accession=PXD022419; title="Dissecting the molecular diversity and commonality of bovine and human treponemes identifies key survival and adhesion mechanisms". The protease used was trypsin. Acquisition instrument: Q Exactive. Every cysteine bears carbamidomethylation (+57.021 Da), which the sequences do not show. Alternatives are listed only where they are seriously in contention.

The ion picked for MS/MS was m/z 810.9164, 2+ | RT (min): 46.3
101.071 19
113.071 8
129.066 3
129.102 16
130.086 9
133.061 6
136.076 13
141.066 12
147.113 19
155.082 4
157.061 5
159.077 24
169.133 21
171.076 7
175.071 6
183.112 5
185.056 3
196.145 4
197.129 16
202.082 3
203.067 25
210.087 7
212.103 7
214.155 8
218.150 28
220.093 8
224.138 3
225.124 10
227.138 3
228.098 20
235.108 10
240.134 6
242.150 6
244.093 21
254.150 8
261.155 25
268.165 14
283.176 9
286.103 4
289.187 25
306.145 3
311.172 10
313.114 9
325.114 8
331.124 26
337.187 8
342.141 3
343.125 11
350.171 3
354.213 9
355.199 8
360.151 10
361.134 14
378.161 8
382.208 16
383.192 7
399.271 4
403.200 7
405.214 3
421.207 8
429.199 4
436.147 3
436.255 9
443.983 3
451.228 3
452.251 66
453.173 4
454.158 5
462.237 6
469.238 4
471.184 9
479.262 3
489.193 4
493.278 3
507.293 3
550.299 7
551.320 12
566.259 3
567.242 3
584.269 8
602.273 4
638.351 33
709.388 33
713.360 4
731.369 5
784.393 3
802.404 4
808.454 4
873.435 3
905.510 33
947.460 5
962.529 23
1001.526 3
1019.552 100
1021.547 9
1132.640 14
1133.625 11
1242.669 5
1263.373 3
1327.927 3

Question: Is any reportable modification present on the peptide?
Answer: Negative.

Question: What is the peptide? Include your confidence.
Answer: GTSDQLGGPVASVYAAK [firm, 99%]

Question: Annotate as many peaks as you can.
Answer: 147.11 is y1; 218.15 is y2; 289.19 is y3; 452.25 is y4; 551.32 is y5; 638.35 is y6; 709.39 is y7; 808.45 is y8; 905.51 is y9; 962.53 is y10; 1019.55 is y11; 1132.64 is y12; 159.08 is b2; 361.13 is b4; 489.19 is b5; 602.27 is b6; 129.10 is y1-H2O; 130.09 is y1-NH3; 141.07 is b2-H2O; 228.10 is b3-H2O; 343.13 is b4-H2O; 471.18 is b5-H2O; 584.27 is b6-H2O; 802.40 is prec-NH3^2+; 155.08 is internal GP; 169.13 is internal PV-CO; 175.07 is internal SD-CO; 185.06 is internal SD-H2O; 197.13 is internal PV; 203.07 is internal SD; 212.10 is internal GGP; 214.16 is internal QL-CO; 235.11 is internal YA; 242.15 is internal QL; 244.09 is internal DQ; 254.15 is internal GPV; 268.17 is internal PVA; 306.15 is internal YAA; 311.17 is internal GGPV; 313.11 is internal SDQ-H2O; 331.12 is internal SDQ; 350.17 is internal SVY; 355.20 is internal PVAS; 405.21 is internal VYAA; 421.21 is internal ASVY; 101.07 is Q immonium; 136.08 is Y immonium

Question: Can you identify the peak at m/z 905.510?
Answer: m/z: 905.510 | Ion: y9 | Description: the last 9 residues (PVASVYAAK), charge 1+